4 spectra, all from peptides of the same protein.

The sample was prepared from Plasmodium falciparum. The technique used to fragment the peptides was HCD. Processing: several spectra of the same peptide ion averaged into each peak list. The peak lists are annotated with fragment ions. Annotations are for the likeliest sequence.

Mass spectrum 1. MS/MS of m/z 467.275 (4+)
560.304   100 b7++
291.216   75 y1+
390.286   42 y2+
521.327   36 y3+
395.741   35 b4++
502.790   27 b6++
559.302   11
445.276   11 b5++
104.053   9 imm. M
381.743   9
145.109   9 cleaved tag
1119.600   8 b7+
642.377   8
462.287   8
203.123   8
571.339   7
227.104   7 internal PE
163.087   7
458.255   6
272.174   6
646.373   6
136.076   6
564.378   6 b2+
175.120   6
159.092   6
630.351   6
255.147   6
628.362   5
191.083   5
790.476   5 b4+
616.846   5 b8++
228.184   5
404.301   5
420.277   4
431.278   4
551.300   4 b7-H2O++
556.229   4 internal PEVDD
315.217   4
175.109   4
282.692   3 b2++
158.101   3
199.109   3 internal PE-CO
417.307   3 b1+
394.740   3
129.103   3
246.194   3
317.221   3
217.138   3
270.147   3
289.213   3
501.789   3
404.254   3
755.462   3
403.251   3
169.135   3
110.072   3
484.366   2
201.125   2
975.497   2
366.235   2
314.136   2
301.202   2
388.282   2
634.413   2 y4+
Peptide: [iTRAQ4plex]-K[iTRAQ4plex]FPEVDDLIMVK[iTRAQ4plex]
P(correct): 0.99

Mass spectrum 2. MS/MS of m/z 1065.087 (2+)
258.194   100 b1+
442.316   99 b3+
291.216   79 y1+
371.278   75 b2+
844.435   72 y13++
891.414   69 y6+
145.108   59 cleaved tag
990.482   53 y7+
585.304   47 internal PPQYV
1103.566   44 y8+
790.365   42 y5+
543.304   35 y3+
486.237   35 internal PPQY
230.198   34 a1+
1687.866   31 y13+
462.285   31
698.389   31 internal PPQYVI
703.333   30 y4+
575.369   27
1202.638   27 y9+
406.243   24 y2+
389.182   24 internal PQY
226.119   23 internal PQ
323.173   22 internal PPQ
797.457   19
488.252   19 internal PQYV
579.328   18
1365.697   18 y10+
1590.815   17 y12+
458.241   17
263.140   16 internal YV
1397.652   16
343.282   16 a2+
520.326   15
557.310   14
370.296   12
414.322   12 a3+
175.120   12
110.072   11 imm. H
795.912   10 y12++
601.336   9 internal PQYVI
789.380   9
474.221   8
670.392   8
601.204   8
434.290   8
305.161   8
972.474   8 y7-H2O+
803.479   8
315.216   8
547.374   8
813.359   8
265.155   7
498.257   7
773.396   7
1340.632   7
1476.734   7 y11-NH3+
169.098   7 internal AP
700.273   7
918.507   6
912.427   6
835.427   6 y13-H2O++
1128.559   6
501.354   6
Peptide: [iTRAQ4plex]-LIAPPQYVIVTSC[Carbamidomethyl]HDK[iTRAQ4plex]
P(correct): 0.99

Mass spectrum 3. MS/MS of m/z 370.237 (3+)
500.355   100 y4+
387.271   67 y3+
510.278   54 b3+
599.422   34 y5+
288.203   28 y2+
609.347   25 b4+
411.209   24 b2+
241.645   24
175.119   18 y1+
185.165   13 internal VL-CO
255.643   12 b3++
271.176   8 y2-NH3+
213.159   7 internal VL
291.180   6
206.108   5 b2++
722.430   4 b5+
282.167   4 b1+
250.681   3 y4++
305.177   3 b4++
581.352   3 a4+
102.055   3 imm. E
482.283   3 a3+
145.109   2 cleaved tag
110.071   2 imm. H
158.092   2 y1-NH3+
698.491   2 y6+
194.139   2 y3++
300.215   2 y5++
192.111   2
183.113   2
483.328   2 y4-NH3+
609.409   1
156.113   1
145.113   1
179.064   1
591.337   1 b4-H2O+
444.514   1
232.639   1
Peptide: [iTRAQ4plex]-HEVVLVLR
P(correct): 0.99

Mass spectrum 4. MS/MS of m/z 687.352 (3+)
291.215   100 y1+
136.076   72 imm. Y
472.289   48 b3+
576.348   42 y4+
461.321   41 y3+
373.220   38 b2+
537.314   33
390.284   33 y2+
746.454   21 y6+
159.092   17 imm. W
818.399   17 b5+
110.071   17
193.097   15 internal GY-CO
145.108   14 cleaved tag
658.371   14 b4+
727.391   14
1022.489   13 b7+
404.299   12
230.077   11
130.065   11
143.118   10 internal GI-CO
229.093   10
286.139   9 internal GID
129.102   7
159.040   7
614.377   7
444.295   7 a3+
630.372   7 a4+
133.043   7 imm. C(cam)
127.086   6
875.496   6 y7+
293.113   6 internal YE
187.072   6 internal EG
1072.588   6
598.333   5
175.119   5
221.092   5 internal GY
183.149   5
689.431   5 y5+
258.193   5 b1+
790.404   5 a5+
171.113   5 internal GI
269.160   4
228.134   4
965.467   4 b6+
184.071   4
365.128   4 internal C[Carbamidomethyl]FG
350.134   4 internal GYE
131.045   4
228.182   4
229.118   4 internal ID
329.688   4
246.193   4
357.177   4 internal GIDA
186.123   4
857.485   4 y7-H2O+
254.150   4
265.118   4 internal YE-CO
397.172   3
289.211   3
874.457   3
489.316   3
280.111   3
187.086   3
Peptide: [iTRAQ4plex]-IDVWC[Carbamidomethyl]FGYEGIDAVK[iTRAQ4plex]
P(correct): 0.99

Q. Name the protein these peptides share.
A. Eukaryotic translation initiation factor 2 subunit 1 (eIF2alpha, Q8IBH7).

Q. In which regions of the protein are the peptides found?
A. KFPEVDDLIMVK (19-30), HEVVLVLR (75-82), IDVWCFGYEGIDAVK (195-209), LIAPPQYVIVTSCHDK (229-244).

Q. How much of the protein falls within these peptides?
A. Residue count: 51 covered of 329 total (16%).